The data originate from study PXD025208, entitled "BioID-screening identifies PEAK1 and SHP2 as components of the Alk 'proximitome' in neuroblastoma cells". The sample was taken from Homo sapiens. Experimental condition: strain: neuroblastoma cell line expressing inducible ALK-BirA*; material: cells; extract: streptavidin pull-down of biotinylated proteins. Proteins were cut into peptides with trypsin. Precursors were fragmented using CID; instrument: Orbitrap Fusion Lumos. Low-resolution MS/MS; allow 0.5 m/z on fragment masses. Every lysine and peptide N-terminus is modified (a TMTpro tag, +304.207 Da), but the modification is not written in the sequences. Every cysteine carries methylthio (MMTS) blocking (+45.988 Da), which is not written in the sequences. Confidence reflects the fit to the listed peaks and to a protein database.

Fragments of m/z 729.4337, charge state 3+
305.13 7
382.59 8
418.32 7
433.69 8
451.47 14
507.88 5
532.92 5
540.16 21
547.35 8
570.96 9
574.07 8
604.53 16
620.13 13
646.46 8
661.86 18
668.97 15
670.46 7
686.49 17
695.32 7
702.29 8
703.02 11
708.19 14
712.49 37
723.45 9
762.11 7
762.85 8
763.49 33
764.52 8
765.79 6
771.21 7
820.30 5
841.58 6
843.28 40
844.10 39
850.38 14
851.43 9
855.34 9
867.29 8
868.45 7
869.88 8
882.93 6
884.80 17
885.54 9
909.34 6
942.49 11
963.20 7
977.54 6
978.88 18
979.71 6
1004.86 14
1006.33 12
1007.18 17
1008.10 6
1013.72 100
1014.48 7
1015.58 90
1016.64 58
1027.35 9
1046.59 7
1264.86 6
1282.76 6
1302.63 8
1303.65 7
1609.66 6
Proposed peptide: IEVKEESPQSK
Estimated confidence: 99%
Mods: only the fixed ones
Chemical formula: C78[13C]21H167N17[15N]6O30
Monoisotopic mass: 2185.2776 Da
Share of listed intensity explained: 25%
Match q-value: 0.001
Species: Homo sapiens
Stretches of unproven order: P8-S10
Peak identities: 418.32 b_1+ | 451.47 y_1+ | 540.16 b_4++ | 547.35 b_2+ | 604.53 b_5++ | 646.46 b_3+ | 668.97 b_6++ | 712.49 b_7++ | 723.45 parent-H2O+++ | 762.11 y_8-H2O++ | 763.49 y_4+ | 764.52 y_4+ M+1 | 771.21 y_8++ | 850.38 y_5+ | 851.43 y_5+ M+1 | 884.80 y_10++